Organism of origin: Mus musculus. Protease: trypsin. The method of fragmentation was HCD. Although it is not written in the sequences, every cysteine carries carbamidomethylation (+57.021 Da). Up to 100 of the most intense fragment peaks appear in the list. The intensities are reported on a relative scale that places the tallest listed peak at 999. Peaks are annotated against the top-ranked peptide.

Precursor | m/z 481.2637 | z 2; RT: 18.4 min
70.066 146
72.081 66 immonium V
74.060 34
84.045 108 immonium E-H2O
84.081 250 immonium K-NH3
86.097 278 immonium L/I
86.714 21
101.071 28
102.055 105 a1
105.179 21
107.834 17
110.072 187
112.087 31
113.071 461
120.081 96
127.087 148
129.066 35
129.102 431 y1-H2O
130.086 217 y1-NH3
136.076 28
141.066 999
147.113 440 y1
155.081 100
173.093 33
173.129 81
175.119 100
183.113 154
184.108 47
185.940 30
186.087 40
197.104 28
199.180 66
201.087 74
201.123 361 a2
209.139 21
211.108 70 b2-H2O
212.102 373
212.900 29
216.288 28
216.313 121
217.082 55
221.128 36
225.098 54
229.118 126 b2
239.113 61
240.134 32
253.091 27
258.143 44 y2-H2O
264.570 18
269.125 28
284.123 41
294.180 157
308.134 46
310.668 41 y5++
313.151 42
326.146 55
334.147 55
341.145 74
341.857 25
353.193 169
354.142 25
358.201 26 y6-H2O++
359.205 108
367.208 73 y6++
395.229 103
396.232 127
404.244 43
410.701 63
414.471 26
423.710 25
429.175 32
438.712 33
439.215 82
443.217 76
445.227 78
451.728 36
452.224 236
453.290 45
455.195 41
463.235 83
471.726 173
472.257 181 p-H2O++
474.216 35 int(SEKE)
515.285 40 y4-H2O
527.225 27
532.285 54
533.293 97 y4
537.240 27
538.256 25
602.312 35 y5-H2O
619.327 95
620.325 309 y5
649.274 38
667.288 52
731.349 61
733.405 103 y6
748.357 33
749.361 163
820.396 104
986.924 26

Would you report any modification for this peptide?
No reportable modification.

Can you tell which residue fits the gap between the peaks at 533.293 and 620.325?
Peak-to-peak difference 87.032; matches serine (S), residue mass 87.032.

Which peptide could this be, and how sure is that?
* EVLSEKEK (98%)

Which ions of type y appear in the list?
y1, y4, y5 and y6.

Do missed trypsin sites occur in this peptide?
1 in total, after K6.

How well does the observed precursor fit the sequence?
By calculation the m/z is 481.2637, which means an error of +0.1 ppm.